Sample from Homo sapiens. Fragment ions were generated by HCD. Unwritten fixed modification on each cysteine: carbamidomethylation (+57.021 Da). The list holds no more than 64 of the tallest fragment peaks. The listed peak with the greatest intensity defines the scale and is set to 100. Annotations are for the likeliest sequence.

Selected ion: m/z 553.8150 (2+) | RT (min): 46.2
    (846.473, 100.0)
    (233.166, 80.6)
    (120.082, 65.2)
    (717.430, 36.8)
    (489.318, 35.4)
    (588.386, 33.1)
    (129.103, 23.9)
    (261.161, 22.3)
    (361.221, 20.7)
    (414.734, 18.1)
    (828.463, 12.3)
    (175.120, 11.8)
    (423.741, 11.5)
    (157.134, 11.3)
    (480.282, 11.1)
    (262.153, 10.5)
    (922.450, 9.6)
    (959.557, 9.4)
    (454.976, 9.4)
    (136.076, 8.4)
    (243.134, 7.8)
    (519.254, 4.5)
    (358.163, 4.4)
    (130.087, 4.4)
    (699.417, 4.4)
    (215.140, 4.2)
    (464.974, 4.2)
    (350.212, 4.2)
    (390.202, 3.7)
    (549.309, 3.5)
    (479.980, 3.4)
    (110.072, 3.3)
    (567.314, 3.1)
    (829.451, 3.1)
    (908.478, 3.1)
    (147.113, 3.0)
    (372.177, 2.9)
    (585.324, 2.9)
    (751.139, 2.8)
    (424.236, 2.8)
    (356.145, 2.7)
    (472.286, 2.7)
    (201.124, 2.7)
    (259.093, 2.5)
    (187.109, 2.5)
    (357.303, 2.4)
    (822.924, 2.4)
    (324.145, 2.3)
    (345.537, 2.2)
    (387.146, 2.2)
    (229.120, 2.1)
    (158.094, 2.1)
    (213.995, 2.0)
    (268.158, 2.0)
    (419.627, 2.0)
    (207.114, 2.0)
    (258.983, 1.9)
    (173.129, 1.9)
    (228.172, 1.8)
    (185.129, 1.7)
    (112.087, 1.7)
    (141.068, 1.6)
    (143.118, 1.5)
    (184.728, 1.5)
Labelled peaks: y1 175.120; y2 262.153; y3 361.221; y4 489.318; y5 588.386; y6 717.430; y7 846.473; y7^2 423.741; y8 959.557; y8^2 480.282; b2 261.161; b3 390.202; y1-17 158.094; y4-17 472.286; y6-18 699.417; y6-18^2 350.212; y7-17 829.451; b7-17^2 414.734; a2 233.166; internal-VS 187.109; internal-EV-28 201.124; internal-LE-28 215.140; internal-VK 228.172; internal-EV 229.120; internal-LE 243.134; internal-EE 259.093; internal-EEV 358.163; internal-LEE 372.177; immonium R-17 112.087; immonium F 120.082
Best candidate: FLEEVKVSR (prob. 0.99)
Modified residues: none
Molecular formula: C50H83N13O15
Monoisotopic mass: 1105.6132 Da
Error: +2.1 ppm
Explained intensity: 78%
Source protein: T-complex protein 1 subunit zeta (CCT6A, P40227)
Residues: 133-141
Species: Homo sapiens